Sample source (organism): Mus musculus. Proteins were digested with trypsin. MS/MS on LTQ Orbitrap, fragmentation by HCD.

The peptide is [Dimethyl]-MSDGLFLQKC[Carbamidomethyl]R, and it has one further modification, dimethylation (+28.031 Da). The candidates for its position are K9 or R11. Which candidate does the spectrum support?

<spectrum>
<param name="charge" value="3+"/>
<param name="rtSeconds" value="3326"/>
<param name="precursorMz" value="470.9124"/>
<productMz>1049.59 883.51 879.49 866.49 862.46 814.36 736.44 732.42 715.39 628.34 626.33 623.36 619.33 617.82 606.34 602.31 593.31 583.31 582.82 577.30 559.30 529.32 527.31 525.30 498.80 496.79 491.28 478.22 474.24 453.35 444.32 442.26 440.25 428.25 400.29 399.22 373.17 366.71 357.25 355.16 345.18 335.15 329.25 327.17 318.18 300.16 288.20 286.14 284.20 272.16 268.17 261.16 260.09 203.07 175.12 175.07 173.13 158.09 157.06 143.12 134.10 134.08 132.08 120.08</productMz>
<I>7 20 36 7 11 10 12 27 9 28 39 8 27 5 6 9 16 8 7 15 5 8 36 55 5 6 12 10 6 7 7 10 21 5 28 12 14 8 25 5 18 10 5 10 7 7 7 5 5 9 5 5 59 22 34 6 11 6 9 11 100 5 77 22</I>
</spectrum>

y1 at 175.12 and y2 at 335.15: consistent with K9, not with R11. The site of modification is K9; the peptide is [Dimethyl]-MSDGLFLQK[Dimethyl]C[Carbamidomethyl]R.

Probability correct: 90%
Ion assignments:
- 120.08: imm(F)
- 132.08: a1
- 158.09: y1-17
- 175.07: SD-28 internal
- 175.12: y1
- 203.07: SD internal
- 260.09: SDG internal
- 261.16: LF internal
- 286.14: DGL internal
- 318.18: GLF internal
- 335.15: y2
- 366.71: y5^2+
- 373.17: SDGL internal
- 440.25: y6^2+
- 491.28: y3
- 496.79: y7^2+
- 525.30: y8^2+
- 582.82: y9^2+
- 602.31: y4-17
- 617.82: y10-17^2+
- 619.33: y4
- 626.33: y10^2+
- 715.39: y5-17
- 732.42: y5
- 862.46: y6-17
- 879.49: y6
- 1049.59: y8